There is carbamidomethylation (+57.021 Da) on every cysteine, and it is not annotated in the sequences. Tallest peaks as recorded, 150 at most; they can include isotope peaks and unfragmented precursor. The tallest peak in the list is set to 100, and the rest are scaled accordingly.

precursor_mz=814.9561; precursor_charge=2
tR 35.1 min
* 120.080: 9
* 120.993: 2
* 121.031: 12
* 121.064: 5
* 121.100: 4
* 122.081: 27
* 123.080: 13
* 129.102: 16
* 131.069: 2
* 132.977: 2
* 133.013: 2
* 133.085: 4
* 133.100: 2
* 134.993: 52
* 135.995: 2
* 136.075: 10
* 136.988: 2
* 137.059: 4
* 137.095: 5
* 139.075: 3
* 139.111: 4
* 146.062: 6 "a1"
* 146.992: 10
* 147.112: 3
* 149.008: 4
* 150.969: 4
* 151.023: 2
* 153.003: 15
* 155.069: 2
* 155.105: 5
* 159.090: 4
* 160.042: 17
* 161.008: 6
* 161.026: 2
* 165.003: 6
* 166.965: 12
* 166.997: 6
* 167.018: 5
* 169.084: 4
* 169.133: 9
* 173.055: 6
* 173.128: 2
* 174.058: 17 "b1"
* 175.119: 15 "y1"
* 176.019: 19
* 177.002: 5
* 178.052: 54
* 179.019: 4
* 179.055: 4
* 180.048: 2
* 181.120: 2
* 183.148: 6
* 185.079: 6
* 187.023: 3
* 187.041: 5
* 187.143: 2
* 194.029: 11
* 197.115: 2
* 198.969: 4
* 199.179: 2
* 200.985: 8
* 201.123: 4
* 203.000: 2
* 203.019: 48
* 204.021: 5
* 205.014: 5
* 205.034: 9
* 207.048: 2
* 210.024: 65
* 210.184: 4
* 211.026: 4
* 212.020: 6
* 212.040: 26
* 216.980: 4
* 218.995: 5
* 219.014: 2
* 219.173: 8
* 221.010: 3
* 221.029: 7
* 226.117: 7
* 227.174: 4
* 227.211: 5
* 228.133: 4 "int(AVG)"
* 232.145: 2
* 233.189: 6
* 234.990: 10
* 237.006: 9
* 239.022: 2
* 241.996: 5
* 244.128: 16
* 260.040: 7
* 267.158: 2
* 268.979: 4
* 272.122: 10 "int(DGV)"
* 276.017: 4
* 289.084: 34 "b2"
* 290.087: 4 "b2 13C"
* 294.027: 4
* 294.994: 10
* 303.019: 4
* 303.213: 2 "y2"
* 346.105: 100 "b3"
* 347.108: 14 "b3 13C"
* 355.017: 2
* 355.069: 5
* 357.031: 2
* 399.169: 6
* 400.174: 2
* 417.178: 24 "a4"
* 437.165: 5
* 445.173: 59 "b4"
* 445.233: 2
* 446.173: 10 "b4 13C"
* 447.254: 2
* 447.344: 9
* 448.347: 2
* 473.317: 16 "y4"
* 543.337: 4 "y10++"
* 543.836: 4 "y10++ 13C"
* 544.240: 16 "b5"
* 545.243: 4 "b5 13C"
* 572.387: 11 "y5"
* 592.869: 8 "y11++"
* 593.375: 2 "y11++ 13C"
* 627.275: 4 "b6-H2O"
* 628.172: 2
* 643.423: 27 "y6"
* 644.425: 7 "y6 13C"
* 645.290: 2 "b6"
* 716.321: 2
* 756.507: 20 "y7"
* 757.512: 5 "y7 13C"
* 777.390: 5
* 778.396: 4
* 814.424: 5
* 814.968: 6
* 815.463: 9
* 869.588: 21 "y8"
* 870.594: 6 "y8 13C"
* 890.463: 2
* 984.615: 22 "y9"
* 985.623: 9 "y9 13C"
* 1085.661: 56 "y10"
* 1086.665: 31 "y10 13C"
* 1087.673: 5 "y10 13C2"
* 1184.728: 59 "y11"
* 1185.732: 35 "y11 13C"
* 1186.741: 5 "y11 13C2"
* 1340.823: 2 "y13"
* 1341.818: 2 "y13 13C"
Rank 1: [Acetyl]-MDGVVTDLIAVGLKR - near certain
Modifications: acetylation on the N-terminus; Molecular formula: C71H125N19O22S; Monoisotopic mass: 1627.8967 Da; Precursor mass error: +0.6 ppm; Matched intensity: 45%; Bond coverage: 13 of 14; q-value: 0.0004; Taxon: Mus musculus; Neutral mass: 1627.898 Da; Residues the ladder does not order: G12-L13

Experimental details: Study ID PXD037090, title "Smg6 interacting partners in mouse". This one is from Mus musculus. Conditions of this sample: material: testis lysate; treatment: immunoprecipitation with anti-SMG6. enzyme=trypsin. Acquisition: HCD on LTQ Orbitrap Elite.